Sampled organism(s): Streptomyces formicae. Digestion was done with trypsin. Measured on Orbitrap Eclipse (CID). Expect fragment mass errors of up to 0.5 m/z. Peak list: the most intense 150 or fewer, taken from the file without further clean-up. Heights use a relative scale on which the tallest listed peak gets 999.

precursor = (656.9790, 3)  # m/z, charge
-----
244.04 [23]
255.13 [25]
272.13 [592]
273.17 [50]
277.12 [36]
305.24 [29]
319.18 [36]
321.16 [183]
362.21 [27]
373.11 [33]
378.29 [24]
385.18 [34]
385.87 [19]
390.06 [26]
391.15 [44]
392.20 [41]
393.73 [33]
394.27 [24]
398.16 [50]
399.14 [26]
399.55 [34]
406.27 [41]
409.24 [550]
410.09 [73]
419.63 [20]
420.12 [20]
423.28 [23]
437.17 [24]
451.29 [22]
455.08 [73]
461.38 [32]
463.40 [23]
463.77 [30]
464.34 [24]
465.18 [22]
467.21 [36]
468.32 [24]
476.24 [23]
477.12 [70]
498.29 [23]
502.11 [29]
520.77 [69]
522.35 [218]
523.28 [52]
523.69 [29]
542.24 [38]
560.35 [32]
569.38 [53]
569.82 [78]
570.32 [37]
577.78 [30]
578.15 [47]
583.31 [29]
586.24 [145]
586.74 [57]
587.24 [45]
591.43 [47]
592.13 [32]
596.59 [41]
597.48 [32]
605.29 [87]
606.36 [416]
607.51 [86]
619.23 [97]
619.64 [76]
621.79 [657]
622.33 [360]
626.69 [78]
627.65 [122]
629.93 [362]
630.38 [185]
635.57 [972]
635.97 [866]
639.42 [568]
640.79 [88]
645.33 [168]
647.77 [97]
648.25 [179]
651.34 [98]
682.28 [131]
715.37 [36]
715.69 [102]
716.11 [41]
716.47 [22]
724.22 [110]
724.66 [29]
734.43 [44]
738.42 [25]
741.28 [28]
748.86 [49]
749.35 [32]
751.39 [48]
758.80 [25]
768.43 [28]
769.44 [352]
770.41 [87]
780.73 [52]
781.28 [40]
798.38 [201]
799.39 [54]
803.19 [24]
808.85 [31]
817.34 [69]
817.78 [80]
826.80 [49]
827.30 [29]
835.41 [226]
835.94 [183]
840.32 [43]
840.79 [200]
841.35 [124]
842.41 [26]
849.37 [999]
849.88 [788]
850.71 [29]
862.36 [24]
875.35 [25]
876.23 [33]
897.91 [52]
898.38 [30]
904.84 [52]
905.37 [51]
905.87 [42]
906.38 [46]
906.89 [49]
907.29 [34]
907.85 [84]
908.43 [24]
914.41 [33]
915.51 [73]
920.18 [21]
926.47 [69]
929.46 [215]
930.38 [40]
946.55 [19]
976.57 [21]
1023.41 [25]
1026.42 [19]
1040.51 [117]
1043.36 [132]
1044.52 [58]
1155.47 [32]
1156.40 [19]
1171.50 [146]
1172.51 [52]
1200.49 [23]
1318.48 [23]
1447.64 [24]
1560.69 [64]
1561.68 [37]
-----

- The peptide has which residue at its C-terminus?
  Arginine, R.

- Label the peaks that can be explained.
  - b11++, 849.37
- y2+, 272.13
- y3+, 409.24
- b3+, 606.36
- b4+, 769.44
- y4+, 522.35
- b5+, 929.46
- y6+, 798.38
- b11-H2O++ or b11-NH3++, 840.79
- b7+, 1171.50
- b7++, 586.24
- b6+, 1043.36
- y10++, 682.28
- y8+, 1040.51
- b9++, 724.22
- y5+, 651.34
- b4+ isotope, 770.41
- b3+ isotope, 607.51
- y3+ isotope, 410.09
- y8++, 520.77
- y7+, 926.47
- b10+, 1560.69
- b6+ isotope, 1044.52
- y6+ isotope, 799.39
- b7+ isotope, 1172.51
- b12++, 897.91
- y4+ isotope, 523.28
- b4-H2O+, 751.39
- b1+, 406.27
- b5+ isotope, 930.38
- b10+ isotope, 1561.68
- y7++, 463.77
- b9+, 1447.64
- a1+, 378.29
- y9+, 1200.49
- b6-NH3+, 1026.42

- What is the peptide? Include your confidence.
  [+304.2071]-TAEYC[+57.0215]NQM[+15.9949]EIHPR
P(correct): 99%

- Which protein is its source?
  2-isopropylmalate synthase (leuA, A0A291Q7F8), residues 319 to 331.